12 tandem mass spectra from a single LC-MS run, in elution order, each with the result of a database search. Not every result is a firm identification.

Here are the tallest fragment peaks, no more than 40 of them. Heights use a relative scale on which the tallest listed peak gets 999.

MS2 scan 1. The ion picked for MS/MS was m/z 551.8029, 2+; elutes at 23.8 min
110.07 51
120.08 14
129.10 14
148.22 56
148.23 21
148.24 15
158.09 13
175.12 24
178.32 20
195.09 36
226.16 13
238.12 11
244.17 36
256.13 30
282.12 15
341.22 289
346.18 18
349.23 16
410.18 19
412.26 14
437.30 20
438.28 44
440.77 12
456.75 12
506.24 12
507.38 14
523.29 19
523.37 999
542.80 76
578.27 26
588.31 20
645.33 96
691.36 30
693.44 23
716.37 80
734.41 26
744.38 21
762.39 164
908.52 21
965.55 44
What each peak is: {"244.17": "y(2) +PK", "341.22": "y(3) +P", "412.26": "y(4) +A", "693.44": "y(7) +PAL", "908.52": "y(9) +SQ", "965.55": "y(10) +G", "195.09": "b(2) +HG", "282.12": "b(3) +S", "410.18": "b(4) +Q", "578.27": "b(6) +PA", "691.36": "b(7) +L", "346.18": "b(7)²⁺", "762.39": "b(8) +A", "129.10": "y(1)-H2O", "226.16": "y(2)-H2O", "744.38": "b(8)-H2O", "542.80": "p-H2O²⁺", "110.07": "immonium H"}
Top candidate: HGSQPALAPPK [secure]

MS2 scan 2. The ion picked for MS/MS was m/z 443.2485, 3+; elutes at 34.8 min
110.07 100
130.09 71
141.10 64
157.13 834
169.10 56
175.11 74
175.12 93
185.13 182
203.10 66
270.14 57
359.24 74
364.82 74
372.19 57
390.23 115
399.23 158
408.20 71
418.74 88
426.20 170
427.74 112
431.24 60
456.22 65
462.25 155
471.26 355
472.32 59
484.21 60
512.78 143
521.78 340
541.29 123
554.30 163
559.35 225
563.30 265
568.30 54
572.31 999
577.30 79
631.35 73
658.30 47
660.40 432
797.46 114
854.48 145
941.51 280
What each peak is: {"175.12": "y(1) +R", "359.24": "y(3) +AI", "472.32": "y(4) +L", "559.35": "y(5) +S", "660.40": "y(6) +T", "797.46": "y(7) +H", "399.23": "y(7)²⁺", "854.48": "y(8) +G", "427.74": "y(8)²⁺", "941.51": "y(9) +S", "471.26": "y(9)²⁺", "521.78": "y(10)²⁺ +T", "572.31": "y(11)²⁺ +T", "185.13": "b(2) +AI", "390.23": "y(7)-H2O²⁺", "418.74": "y(8)-H2O²⁺", "462.25": "y(9)-H2O²⁺", "512.78": "y(10)-H2O²⁺", "563.30": "y(11)-H2O²⁺", "157.13": "a(2)", "175.11": "int(TT-CO)", "203.10": "int(TT)", "110.07": "immonium H"}
Top candidate: AITTSGHTSLAIR [secure]

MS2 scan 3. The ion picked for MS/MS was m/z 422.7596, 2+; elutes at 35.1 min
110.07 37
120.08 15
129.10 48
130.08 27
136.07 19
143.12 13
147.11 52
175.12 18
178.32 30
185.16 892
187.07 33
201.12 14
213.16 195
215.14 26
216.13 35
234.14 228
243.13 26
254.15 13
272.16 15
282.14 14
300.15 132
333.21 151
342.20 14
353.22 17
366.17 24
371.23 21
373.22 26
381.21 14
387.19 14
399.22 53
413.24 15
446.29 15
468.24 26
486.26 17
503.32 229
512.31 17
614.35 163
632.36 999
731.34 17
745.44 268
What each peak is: {"147.11": "y(1) +K", "234.14": "y(2) +S", "333.21": "y(3) +V", "446.29": "y(4) +I", "503.32": "y(5) +G", "632.36": "y(6) +E", "745.44": "y(7) +I", "373.22": "y(7)²⁺", "213.16": "b(2) +VI", "342.20": "b(3) +E", "399.22": "b(4) +G", "512.31": "b(5) +I", "129.10": "y(1)-H2O", "130.08": "y(1)-NH3", "216.13": "y(2)-H2O", "215.14": "y(4)-NH3²⁺", "614.35": "y(6)-H2O", "381.21": "b(4)-H2O", "185.16": "a(2)", "371.23": "a(4)", "187.07": "int(EG)", "243.13": "int(IE)", "282.14": "int(IEG-H2O)", "300.15": "int(IEG)", "413.24": "int(IEGI)"}
Top candidate: VIEGIVSK [secure]

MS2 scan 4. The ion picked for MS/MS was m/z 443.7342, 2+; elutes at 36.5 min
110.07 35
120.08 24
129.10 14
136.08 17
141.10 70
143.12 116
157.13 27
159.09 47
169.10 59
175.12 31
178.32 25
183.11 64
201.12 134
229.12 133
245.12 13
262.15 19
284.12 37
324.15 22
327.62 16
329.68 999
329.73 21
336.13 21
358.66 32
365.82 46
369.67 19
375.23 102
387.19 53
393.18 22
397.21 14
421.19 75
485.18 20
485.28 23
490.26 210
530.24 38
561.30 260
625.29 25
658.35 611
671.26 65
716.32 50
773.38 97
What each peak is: {"175.12": "y(1) +R", "262.15": "y(2) +S", "375.23": "y(3) +L", "490.26": "y(4) +D", "561.30": "y(5) +A", "658.35": "y(6) +P", "329.68": "y(6)²⁺", "773.38": "y(7) +D", "387.19": "y(7)²⁺", "229.12": "b(2) +ID", "397.21": "b(4) +PA", "245.12": "y(2)-NH3", "201.12": "a(2)", "141.10": "int(PA-CO)", "169.10": "int(PA)", "284.12": "int(DPA)"}
Top candidate: IDPADLSR [secure]

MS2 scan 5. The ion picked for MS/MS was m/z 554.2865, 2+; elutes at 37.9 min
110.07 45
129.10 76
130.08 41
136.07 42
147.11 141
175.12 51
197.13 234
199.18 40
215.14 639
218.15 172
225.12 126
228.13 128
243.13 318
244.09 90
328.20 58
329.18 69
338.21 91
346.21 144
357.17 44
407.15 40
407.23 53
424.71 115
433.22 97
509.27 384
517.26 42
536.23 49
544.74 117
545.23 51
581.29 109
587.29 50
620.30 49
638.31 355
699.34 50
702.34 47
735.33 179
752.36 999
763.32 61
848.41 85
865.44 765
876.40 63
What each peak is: {"147.11": "y(1) +K", "218.15": "y(2) +A", "346.21": "y(3) +Q", "509.27": "y(4) +Y", "638.31": "y(5) +E", "752.36": "y(6) +N", "865.44": "y(7) +L", "433.22": "y(7)²⁺", "243.13": "b(2) +EL", "129.10": "y(1)-H2O", "130.08": "y(1)-NH3", "328.20": "y(3)-H2O", "329.18": "y(3)-NH3", "620.30": "y(5)-H2O", "735.33": "y(6)-NH3", "848.41": "y(7)-NH3", "424.71": "y(7)-NH3²⁺", "225.12": "b(2)-H2O", "338.21": "b(3)-H2O", "581.29": "b(5)-H2O", "215.14": "a(2)", "228.13": "int(LN)", "244.09": "int(NE)", "357.17": "int(LNE)", "407.15": "int(NEY)", "136.07": "immonium Y"}
Top candidate: ELLNEYQAK [secure]

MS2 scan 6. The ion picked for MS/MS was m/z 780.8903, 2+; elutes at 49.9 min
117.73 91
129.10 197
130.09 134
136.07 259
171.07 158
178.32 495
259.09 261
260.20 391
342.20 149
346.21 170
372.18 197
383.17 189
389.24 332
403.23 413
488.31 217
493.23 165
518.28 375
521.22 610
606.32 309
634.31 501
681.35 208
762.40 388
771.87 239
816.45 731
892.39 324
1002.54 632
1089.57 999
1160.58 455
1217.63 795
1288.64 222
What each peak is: {"346.21": "y(4)", "403.23": "y(5) +G", "816.45": "y(9)", "1002.54": "y(10) +W", "1089.57": "y(11) +S", "1217.63": "y(13) +GA", "129.10": "y(1)-H2O", "130.09": "y(1)-NH3", "383.17": "b(6)-H2O"}
Top candidate: SAGGAGASWSQVVGGAAK [probable]

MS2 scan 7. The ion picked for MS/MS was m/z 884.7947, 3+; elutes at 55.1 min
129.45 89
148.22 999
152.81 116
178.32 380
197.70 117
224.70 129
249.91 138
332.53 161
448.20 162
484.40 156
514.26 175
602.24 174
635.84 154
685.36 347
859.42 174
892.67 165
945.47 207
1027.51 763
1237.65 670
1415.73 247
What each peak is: {"859.42": "y(9)", "1027.51": "y(11) +PA", "514.26": "y(11)²⁺", "1237.65": "y(13) +PL", "685.36": "b(7)", "945.47": "b(9) +PY", "1415.73": "b(14)"}
Top candidate: RSAAPTTPYLGTAQPLPASAAAASPER [uncertain]

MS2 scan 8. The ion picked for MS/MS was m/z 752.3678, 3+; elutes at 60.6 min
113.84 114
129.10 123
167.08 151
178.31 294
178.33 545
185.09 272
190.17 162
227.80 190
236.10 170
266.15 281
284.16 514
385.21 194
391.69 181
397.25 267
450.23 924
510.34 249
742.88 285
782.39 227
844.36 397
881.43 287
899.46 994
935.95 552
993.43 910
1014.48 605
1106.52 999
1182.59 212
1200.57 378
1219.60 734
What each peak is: {"899.46": "y(8)", "450.23": "y(8)²⁺", "1014.48": "y(9) +D", "1200.57": "y(11) +SV", "935.95": "y(18)²⁺", "385.21": "b(4)", "129.10": "y(1)-H2O", "881.43": "y(8)-H2O", "1182.59": "y(11)-H2O"}
Top candidate: SSPLADAAGWVSVDPSTTQHTK [uncertain]

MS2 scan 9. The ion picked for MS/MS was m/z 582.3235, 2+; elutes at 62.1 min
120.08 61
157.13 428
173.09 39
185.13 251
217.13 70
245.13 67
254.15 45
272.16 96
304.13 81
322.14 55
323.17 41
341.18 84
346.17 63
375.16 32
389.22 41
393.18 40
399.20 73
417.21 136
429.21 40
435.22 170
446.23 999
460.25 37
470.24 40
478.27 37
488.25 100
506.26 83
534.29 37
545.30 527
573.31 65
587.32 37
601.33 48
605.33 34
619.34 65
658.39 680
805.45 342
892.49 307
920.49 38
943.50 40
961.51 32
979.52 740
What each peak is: {"446.23": "y(4)", "545.30": "y(5) +V", "658.39": "y(6) +L", "805.45": "y(7) +F", "892.49": "y(8) +S", "979.52": "y(9) +S", "185.13": "b(2) +AL", "272.16": "b(3) +S", "506.26": "b(5) +SF", "619.34": "b(6) +L", "429.21": "y(4)-NH3", "961.51": "y(9)-H2O", "254.15": "b(3)-H2O", "341.18": "b(4)-H2O", "488.25": "b(5)-H2O", "601.33": "b(6)-H2O", "157.13": "a(2)", "478.27": "a(5)", "573.31": "p-H2O²⁺", "304.13": "int(SSF-H2O)", "322.14": "int(SSF)", "435.22": "int(LSSF)", "120.08": "immonium F"}
Top candidate: ALSSFLVPSSR [secure]

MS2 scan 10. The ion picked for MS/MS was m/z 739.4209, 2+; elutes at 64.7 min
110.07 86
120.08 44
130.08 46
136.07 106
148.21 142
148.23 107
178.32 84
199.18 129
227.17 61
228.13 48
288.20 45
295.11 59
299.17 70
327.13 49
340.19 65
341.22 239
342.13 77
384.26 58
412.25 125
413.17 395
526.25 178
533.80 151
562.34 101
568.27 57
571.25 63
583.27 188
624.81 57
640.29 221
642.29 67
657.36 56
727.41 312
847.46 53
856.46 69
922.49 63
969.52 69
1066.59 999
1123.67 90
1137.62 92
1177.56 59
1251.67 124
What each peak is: {"727.41": "y(7)", "856.46": "y(8) +E", "969.52": "y(9) +L", "1066.59": "y(10) +P", "533.80": "y(10)²⁺", "1137.62": "y(11) +A", "1251.67": "y(12) +N", "227.17": "b(2) +LL", "341.22": "b(3) +N", "412.25": "b(4) +A", "199.18": "a(2)", "384.26": "a(4)", "228.13": "int(LN)", "299.17": "int(LNA)", "340.19": "int(PLE)"}
Top candidate: LLNAPLEPEVVGAR [probable]

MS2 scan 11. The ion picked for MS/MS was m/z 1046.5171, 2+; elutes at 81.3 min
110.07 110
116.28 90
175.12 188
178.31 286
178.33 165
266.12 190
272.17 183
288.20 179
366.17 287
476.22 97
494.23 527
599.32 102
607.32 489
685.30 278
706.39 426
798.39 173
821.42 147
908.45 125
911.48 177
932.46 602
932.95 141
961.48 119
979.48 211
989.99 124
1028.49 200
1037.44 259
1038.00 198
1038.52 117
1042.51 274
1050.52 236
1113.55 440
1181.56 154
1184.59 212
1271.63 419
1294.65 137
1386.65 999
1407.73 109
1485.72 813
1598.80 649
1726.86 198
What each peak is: {"175.12": "y(1) +R", "272.17": "y(2) +P", "685.30": "y(5) +C[+125.0477]AN", "798.39": "y(6) +I", "911.48": "y(7) +L", "1042.51": "y(8) +M", "1113.55": "y(9) +A", "1184.59": "y(10) +A", "1271.63": "y(11) +S", "1386.65": "y(12) +D", "1485.72": "y(13) +V", "1598.80": "y(14) +L", "1726.86": "y(15) +Q", "932.46": "y(16)²⁺ +H", "366.17": "b(3) +LDH", "494.23": "b(4) +Q", "607.32": "b(5) +L", "706.39": "b(6) +V", "821.42": "b(7) +D", "908.45": "b(8) +S", "979.48": "b(9) +A", "1050.52": "b(10) +A", "1181.56": "b(11) +M", "1294.65": "b(12) +L", "1407.73": "b(13) +I", "476.22": "b(4)-H2O", "961.48": "b(9)-H2O", "1038.00": "p-NH3²⁺", "266.12": "int(HQ)", "110.07": "immonium H"}
Top candidate: LDHQLVDSAAMLIC[+125.0477]ANPR [secure]

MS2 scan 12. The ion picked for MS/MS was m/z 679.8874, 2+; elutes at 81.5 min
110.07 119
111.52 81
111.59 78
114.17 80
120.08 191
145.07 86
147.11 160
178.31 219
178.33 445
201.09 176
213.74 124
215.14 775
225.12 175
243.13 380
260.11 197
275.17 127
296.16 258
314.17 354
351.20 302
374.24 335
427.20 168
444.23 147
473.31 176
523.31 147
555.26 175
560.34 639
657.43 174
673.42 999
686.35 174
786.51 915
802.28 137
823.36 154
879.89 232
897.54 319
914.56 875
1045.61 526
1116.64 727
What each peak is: {"147.11": "y(1) +K", "275.17": "y(2) +Q", "374.24": "y(3) +V", "473.31": "y(4) +V", "560.34": "y(5) +S", "673.42": "y(6) +L", "786.51": "y(7) +I", "914.56": "y(8) +Q", "1045.61": "y(9) +M", "523.31": "y(9)²⁺", "1116.64": "y(10) +A", "243.13": "b(2) +EL", "314.17": "b(3) +A", "686.35": "b(6) +MQI", "897.54": "y(8)-NH3", "225.12": "b(2)-H2O", "296.16": "b(3)-H2O", "427.20": "b(4)-H2O", "555.26": "b(5)-H2O", "215.14": "a(2)", "260.11": "int(MQ)", "444.23": "int(LAMQ)"}
Top candidate: ELAMQILSVVQK [secure]

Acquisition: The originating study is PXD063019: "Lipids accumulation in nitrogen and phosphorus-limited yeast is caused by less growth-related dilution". Species listed for the study: Yarrowia lipolytica and Rhodotorula toruloides. Sample details: strain: IFO0880; material: cells; method: label-free data-dependent acquisition, Orbitrap Fusion Lumos. Peptides were generated by digestion with trypsin. The spectra were recorded with HCD fragmentation.